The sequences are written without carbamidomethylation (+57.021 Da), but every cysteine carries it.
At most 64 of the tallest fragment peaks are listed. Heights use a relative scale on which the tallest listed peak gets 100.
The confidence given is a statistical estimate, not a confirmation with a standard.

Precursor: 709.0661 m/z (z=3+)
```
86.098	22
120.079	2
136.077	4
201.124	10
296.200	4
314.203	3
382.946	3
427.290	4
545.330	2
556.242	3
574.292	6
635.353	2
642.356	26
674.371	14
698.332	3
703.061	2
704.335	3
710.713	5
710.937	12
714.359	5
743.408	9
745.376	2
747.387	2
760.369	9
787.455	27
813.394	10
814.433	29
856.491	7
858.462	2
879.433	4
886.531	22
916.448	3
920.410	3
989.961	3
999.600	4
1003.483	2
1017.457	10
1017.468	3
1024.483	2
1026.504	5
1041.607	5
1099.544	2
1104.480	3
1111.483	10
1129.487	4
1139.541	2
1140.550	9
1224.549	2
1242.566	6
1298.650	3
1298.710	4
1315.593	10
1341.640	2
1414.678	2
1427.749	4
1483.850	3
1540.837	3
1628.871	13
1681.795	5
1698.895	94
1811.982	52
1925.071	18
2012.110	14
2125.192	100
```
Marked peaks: 642.356 is y5, 743.408 is y6 +T, 856.491 is y7 +L, 1041.607 is y9 +GK, 1298.710 is y11 +EQ, 1427.749 is y12 +E, 1540.837 is y13 +I, 814.433 is y14^2+ +S, 1698.895 is y15 +A, 1811.982 is y16 +L, 1925.071 is y17 +I, 2012.110 is y18 +S, 201.124 is b2 +IS, 314.203 is b3 +I, 427.290 is b4 +L, 635.353 is b12^2+, 1483.850 is b14 +LT, 296.200 is b3-18, 703.061 is parent-18^3+, 2125.192 is parent, 86.098 is imm L/I
Rank 1: ISILASIEEQGKLTPQLER
Assignment confidence: 99%
Modified residues: none
Elemental formula: C93H161N25O31
Mass error: -1.2 ppm
Explained intensity: 63%
Observed mass: 2124.176 Da
Order not fixed by the main ion series: E9-Q10, G11-K12, P15-R19
Probable second peptide in the scan: DGSTIHDTQSSLVLEDLIGK (3+), giving 545.330 is y5, 674.371 is y6, 787.455 is y7, 886.531 is y8, 1242.566 is b12

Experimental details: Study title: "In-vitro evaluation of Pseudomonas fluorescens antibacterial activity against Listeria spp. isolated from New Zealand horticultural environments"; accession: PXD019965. The specimen is from Pseudomonas fluorescens. Pseudomonas fluorescens isolates from an apple packhouse that inhibit Listeria on solid media were profiled by whole-cell lysate proteomics to compare secretion system proteins, especially the type VI secretion system, among strains. Four strains were analysed. Cultures grown 24 h in BHI broth, pelleted; whole-cell lysates urea-denatured, cysteines alkylated with iodoacetamide, trypsin digested; nanoLC-MS/MS on TripleTOF 6600 with information-dependent acquisition, ProteinPilot search against UniProt P. fluorescens. Sample conditions: material: cells; medium: BHI broth; time: 24 h growth; extract: whole-cell lysate, tryptic digest. The proteins underwent trypsin digestion. The instrument was TripleTOF 6600.